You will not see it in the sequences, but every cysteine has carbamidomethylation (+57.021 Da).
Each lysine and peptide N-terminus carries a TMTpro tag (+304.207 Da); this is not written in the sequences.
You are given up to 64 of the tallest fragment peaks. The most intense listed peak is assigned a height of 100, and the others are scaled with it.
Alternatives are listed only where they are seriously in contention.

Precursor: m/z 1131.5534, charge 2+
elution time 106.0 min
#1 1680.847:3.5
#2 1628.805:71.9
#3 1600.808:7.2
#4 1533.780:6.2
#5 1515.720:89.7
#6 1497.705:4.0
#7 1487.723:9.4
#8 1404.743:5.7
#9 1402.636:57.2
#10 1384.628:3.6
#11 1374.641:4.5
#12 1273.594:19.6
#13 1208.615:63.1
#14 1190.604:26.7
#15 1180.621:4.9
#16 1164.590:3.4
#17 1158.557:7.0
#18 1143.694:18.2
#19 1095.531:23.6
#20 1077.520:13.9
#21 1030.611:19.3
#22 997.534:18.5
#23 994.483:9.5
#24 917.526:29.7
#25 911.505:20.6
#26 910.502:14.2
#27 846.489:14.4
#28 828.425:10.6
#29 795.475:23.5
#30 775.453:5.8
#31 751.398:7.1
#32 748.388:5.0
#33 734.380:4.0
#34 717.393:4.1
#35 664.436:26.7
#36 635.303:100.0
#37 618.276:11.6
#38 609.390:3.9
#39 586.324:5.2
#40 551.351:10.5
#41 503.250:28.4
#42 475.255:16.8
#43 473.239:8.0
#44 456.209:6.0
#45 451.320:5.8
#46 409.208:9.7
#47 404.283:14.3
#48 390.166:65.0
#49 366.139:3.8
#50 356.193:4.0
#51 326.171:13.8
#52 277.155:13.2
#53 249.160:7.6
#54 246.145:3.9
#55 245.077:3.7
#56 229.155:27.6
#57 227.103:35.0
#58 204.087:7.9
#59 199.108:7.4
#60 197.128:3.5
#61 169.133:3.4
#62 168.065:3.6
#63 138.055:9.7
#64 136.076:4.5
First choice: VFIMDSCDELIPEYLN
How sure: near certain
Chemical formula: C95[13C]7H157N19[15N]2O32S2 | Calculated monoisotopic mass: 2261.0920 Da | Matched intensity: 31% | Backbone bonds with an ion: 10 of 15 | Protein: Heat shock protein HSP 90-beta (Hsp90ab1, P34058) | Position in protein: 360-375 | Protein's organism: Rattus norvegicus | Observed mass: 2261.092 Da | Specificity: one end was not made by the enzyme | Residues the ladder does not order: C7-L10, P12-E13, L15-N16
Annotated peaks: 136.076 Y immonium, 246.145 y2+, 390.166 int(PEY), 404.283 b1+, 409.208 y3+, 503.250 int(IPEY), 551.351 b2+, 618.276 y5-NH3+, 635.303 y5+, 664.436 b3+, 748.388 y6+, 795.475 b4+, 910.502 b5+, 997.534 b6+

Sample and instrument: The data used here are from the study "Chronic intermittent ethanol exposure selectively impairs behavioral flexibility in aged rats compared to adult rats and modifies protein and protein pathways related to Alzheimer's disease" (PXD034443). Origin (species): Rattus norvegicus. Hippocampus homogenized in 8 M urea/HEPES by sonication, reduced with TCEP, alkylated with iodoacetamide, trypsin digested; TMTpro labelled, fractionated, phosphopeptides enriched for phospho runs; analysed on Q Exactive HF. Sample conditions: material: hippocampus; time: young adult (8 weeks old at start); tmt mix: ethanol gavage and water gavage rats; fraction: 21. The sample was digested using trypsin. The instrument in this experiment was Q Exactive HF.